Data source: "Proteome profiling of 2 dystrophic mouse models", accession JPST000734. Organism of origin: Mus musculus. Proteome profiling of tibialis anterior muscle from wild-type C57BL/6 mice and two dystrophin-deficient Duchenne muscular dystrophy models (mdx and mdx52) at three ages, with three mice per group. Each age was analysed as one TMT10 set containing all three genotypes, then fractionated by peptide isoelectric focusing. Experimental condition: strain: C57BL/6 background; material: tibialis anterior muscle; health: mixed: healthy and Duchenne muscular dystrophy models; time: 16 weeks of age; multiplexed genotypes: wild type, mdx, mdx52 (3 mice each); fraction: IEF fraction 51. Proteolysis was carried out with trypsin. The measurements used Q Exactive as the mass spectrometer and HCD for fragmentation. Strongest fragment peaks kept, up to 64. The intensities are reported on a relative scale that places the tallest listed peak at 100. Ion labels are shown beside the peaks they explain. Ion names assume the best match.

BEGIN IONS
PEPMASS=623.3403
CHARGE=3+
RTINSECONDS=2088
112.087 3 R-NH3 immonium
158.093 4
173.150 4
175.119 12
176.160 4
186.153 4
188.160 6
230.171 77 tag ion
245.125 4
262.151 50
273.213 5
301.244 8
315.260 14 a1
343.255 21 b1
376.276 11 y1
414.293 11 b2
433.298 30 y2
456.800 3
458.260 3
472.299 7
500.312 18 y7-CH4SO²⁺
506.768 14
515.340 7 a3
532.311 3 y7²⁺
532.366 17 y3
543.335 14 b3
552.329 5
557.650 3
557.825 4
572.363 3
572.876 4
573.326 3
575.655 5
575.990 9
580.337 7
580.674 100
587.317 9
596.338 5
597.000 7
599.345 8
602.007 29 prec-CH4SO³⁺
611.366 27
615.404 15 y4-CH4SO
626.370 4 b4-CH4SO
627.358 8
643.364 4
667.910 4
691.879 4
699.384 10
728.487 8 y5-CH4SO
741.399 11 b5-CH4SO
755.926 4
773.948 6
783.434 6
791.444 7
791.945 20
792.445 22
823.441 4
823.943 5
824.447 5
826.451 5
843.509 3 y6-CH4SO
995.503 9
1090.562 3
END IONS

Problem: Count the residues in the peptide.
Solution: 12 amino acid residues.

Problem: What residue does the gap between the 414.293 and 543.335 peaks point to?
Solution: Subtraction gives 129.042, which matches the residue mass of glutamate (E) (129.043).

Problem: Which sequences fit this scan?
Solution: [+229.1629]-LAEM[+15.9949]DRDLM[+15.9949]VGK[+229.1629]
Estimated probability: 0.99
Competing matches: none

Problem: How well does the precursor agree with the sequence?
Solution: Taking 623.3389 as the calculated m/z, the error equals +2.2 ppm.

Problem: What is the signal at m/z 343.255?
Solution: The peak at m/z 343.255 belongs to b1, i.e. the first residue (L), charge 1+.